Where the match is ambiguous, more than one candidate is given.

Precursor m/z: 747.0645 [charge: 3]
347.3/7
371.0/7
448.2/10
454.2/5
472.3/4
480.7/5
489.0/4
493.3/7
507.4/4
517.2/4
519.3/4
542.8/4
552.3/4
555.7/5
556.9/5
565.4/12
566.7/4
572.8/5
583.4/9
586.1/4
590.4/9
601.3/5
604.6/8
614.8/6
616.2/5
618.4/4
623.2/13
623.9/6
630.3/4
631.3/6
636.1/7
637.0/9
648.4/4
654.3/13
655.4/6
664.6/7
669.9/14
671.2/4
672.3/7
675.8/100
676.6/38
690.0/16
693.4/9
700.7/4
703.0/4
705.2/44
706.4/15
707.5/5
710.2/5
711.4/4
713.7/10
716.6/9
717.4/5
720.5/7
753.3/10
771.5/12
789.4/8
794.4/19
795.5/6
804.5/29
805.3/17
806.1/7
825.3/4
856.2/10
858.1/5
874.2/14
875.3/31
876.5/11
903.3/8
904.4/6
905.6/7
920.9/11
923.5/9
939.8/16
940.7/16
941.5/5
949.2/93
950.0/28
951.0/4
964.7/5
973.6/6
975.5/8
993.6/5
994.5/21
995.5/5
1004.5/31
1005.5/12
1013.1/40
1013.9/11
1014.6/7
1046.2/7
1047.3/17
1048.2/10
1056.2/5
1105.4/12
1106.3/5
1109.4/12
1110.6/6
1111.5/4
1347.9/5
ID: TLKGETTTKAVDAETAEKAFK, probability 0.99
Mods: none | Formula: C97H163N25O35 | Monoisotopic mass: 2238.1743 Da | Explained intensity: 38% | Source protein: Immunoglobulin G-binding protein G (spg, P06654) | Neutral mass: 2238.172 Da | Order not fixed by the main ion series: T1-L2, T7-V11, A16-E17, K18-A19
Identified fragments: 675.8 -> y19³⁺ | 949.2 -> y18²⁺ | 1013.1 -> y19²⁺ | 804.5 -> a8 | 994.5 -> y9 | 794.4 -> y7 | 1047.3 -> b20²⁺ | 874.2 -> b17²⁺ | 623.2 -> b12²⁺ | 1109.4 -> y10 | 920.9 -> y17²⁺ | 856.2 -> y16²⁺ | 693.4 -> y6 | 923.5 -> y8 | 493.3 -> y4 | 795.5 -> y7+i | 1110.6 -> y10+i | 973.6 -> b19²⁺ | 995.5 -> y9+i | 630.3 -> b6

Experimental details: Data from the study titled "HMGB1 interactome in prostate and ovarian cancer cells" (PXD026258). The sample comes from Homo sapiens. Affinity purification-mass spectrometry was used to map the HMGB1 interactome in prostate (PC-3) and ovarian (SKOV-3) cancer cell lines, from whole cell lysates and from nuclear and cytoplasmic extracts, each with an isotype IgG control. A THOC5 immunoprecipitation from PC-3 cells tested the link between the THOC and septin complexes. The sample: material: cancer cells. Digested with trypsin. Fragmentation: CID; instrument: LTQ Orbitrap Velos. Fragment masses are of low resolution, good to about 0.5 m/z.